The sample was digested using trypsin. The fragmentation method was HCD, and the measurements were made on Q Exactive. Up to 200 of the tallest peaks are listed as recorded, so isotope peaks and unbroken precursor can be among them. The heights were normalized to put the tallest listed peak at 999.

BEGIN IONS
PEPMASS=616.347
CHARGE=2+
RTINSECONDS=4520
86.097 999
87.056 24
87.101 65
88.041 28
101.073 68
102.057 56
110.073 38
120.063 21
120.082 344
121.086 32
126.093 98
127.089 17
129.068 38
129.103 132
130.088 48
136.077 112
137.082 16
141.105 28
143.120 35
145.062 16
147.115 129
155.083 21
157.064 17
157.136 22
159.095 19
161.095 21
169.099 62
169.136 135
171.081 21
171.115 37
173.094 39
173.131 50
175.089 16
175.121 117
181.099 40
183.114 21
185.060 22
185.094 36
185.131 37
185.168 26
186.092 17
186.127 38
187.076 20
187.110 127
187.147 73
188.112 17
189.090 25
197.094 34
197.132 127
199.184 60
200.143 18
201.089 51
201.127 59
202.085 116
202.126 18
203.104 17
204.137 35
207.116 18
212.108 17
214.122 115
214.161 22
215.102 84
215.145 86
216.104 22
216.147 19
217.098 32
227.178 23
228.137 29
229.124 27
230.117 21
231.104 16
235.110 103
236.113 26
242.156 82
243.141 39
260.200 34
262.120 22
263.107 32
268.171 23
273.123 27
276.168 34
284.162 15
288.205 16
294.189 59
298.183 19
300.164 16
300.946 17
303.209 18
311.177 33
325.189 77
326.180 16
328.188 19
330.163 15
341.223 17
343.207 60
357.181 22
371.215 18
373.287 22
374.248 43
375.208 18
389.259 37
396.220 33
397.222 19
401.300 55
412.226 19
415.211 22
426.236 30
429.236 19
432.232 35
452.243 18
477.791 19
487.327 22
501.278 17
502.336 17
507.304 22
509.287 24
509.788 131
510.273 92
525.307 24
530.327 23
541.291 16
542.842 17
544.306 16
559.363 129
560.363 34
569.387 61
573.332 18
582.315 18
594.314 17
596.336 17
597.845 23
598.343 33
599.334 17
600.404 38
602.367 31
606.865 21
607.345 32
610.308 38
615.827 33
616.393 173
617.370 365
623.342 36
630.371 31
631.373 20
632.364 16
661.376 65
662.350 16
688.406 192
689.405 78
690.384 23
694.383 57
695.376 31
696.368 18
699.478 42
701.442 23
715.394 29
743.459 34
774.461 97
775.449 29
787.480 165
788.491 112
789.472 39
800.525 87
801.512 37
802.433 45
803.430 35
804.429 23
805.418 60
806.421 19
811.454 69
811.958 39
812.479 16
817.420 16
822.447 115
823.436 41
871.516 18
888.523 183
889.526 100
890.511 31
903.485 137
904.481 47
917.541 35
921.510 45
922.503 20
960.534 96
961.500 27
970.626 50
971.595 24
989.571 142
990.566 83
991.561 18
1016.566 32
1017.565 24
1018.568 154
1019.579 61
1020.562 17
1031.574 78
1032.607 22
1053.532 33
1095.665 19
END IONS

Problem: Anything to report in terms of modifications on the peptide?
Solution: Nope.

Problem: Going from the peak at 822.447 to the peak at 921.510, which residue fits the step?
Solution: A residue mass of 99.068, that of valine (V), matches the observed gap of 99.063.

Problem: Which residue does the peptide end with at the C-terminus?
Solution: K, lysine.

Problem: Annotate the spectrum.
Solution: immonium L/I = 86.097, immonium N = 87.056, immonium L/I M+1 = 87.101, immonium Q = 101.073, immonium E = 102.057, immonium F = 120.082, immonium F M+1 = 121.086, y1-H2O = 129.103, y1-NH3 = 130.088, y1 = 147.115, a2 = 186.127, b2-NH3 = 197.094, b2 = 214.122, y2 = 294.189, b3 = 311.177, int PVQ = 325.189, y9-NH3²⁺ = 501.278, y9²⁺ = 509.788, precursor-H2O²⁺ = 607.345, y5 = 623.342, y6 = 694.383, y7-NH3 = 805.418, y7-NH3 M+1 = 806.421, y7 = 822.447, y8 = 921.510, y9 = 1018.568, y9 M+1 = 1019.579

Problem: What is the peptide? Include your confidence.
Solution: VNPVQALSEFK [almost certain]

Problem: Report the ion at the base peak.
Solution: m/z 86.097 = immonium L/I; the immonium ion of leucine or isoleucine.